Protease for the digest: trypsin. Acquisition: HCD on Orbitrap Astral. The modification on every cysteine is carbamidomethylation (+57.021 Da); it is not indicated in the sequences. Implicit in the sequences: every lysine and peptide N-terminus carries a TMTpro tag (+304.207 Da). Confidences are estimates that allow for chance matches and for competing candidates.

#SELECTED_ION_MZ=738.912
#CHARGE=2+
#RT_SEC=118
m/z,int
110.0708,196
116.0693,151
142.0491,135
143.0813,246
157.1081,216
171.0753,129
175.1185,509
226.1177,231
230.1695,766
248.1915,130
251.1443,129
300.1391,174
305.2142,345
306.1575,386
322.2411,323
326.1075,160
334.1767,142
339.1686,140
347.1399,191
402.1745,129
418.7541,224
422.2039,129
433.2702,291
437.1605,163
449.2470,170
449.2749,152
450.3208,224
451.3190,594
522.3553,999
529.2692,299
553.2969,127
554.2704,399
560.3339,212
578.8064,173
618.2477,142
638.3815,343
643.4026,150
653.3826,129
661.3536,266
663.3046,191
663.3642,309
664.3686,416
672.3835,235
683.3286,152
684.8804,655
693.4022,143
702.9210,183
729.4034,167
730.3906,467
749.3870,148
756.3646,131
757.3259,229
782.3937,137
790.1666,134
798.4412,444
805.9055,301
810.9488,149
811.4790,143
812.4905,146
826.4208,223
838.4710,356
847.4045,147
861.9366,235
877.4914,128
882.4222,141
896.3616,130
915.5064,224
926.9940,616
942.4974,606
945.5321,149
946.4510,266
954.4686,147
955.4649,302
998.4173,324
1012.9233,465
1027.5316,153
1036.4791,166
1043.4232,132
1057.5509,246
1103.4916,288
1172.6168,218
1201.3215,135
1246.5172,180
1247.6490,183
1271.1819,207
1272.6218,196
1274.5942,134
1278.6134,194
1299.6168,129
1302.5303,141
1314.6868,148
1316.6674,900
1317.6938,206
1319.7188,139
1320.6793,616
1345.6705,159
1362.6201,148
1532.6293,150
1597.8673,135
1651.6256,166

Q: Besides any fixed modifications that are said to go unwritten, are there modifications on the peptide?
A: Nope.

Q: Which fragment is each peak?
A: y1 = 451.3190; y2 = 522.3553; y5 = 915.5064; b1 = 433.2702; b3 = 663.3642; b4 = 826.4208; b5 = 955.4649; y5-H2O++ = 449.2470; y6-NH3 = 1027.5316; p-NH3++ = 730.3906; tag ion = 305.2142

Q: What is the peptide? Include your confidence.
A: QETYEAK
ID confidence: confident

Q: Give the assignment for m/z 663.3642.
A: m/z 663.3642 is b3: the first 3 residues (QET), charge 1+.

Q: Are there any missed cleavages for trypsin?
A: It has none.

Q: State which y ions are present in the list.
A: y1, y2 and y5.

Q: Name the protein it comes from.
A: Septin-6 (SEPTIN6, Q14141), residues 321 to 327 (not unique: other genes encoding it, 3).